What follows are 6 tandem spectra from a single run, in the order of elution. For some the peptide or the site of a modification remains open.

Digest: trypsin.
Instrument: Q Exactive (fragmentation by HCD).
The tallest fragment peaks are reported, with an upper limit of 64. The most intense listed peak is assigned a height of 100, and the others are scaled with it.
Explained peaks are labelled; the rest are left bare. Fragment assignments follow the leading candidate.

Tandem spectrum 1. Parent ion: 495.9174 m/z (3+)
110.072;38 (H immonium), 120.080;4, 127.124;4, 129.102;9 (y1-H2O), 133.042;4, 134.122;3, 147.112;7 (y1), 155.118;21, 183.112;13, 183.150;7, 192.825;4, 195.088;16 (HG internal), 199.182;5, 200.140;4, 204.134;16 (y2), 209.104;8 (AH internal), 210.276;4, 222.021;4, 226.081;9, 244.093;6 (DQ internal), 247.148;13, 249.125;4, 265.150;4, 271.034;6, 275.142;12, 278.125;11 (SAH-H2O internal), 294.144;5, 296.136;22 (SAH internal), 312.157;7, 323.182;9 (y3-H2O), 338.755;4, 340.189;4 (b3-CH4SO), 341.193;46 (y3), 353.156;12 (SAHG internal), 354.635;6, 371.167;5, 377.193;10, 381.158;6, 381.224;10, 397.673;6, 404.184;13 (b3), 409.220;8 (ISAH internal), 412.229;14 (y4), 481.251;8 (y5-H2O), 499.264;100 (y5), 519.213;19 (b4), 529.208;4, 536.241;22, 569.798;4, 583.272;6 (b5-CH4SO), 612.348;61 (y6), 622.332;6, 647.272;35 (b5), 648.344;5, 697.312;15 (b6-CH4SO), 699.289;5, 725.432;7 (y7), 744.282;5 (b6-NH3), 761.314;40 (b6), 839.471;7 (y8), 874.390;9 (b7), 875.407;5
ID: M[+15.9949]LE[+14.0157]DQNLISAHGK
Certainty: weak

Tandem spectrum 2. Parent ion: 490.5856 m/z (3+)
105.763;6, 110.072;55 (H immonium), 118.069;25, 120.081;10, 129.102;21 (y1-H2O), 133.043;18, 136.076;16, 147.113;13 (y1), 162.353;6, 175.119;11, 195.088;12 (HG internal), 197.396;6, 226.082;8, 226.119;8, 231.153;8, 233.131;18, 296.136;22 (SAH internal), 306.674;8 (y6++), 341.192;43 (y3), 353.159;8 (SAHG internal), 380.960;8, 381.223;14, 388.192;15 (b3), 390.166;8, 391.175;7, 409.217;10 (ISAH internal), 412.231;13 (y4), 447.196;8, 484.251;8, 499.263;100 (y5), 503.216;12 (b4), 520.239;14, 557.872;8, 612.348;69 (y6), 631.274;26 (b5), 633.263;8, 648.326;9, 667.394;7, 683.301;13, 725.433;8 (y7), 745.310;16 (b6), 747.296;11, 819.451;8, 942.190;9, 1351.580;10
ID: MLE[+14.0157]DQNLISAHGK
Certainty: moderate
Not ruled out: MLED[+14.0157]QNLISAHGK, very weak

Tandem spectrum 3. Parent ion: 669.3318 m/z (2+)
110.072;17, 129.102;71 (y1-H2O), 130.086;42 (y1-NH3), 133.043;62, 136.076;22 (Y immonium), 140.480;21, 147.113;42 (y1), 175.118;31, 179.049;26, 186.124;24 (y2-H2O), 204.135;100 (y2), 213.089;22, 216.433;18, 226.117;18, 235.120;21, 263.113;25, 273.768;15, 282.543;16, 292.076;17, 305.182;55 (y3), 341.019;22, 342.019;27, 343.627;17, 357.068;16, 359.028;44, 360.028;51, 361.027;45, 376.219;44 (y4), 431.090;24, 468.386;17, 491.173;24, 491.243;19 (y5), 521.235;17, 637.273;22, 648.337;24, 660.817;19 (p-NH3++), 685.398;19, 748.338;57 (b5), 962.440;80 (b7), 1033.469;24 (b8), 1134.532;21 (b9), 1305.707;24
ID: [+27.9949]-RDWYVVDATGK
Certainty: moderate

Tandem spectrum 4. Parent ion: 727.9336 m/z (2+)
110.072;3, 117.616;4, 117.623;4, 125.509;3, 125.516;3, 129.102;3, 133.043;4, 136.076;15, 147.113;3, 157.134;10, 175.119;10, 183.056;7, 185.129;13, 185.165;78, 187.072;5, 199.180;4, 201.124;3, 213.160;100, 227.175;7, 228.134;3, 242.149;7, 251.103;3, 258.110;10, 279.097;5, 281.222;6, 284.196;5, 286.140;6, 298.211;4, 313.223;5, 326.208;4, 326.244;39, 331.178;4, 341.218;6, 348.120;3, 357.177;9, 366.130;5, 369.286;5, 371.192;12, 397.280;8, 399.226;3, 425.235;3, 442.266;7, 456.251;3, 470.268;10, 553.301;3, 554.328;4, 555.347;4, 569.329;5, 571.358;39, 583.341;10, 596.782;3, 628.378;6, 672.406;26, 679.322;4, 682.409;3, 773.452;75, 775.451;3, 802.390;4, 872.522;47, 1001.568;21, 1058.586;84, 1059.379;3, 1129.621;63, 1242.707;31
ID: no confident match

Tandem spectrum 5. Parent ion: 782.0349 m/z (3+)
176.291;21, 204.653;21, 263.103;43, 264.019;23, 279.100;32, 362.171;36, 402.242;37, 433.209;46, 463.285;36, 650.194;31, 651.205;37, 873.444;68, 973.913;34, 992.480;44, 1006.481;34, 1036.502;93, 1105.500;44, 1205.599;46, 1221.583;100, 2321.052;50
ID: none found

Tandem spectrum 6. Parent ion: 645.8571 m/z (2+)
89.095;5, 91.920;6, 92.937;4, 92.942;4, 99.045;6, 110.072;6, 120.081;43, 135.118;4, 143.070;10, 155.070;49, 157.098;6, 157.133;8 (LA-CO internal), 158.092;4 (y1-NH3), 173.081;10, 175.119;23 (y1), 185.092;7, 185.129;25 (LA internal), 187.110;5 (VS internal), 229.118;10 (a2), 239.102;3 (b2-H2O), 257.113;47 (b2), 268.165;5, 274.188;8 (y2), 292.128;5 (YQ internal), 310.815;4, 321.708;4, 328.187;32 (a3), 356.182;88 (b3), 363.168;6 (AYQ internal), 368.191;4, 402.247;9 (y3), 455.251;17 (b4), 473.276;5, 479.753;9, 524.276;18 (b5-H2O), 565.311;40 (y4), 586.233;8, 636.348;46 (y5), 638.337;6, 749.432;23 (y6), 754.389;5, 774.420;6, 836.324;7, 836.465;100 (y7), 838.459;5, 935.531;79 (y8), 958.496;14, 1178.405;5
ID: [+27.9949]-DLVVSLAYQVR
Certainty: strong
Modified residues: formylation on the N-terminus